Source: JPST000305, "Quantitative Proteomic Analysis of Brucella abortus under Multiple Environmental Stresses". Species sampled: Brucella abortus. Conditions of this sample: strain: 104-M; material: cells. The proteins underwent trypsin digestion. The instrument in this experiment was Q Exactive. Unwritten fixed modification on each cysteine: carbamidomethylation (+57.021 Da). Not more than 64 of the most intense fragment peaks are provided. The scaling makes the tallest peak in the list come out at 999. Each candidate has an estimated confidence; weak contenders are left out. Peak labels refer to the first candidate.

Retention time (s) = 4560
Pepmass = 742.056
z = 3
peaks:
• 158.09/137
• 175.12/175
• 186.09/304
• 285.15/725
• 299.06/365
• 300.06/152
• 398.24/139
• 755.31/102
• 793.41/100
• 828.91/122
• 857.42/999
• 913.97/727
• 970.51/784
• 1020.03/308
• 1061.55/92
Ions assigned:
* 158.09 = a2+
* 175.12 = y1+
* 186.09 = b2+
* 285.15 = b3+
* 398.24 = b4+
* 793.41 = y16++
* 828.91 = y17++
* 857.42 = y18++
* 913.97 = y19++
* 970.51 = y20++
* 1020.03 = y21++
Peptide call: NAVLIGAGIGALGGGLIGNYMDR, carrying a sodium ion in place of a proton (+21.982 Da) at an undetermined site
Reliability: about even, 40%
Other possibilities: none close
Measured neutral mass: 2223.146 Da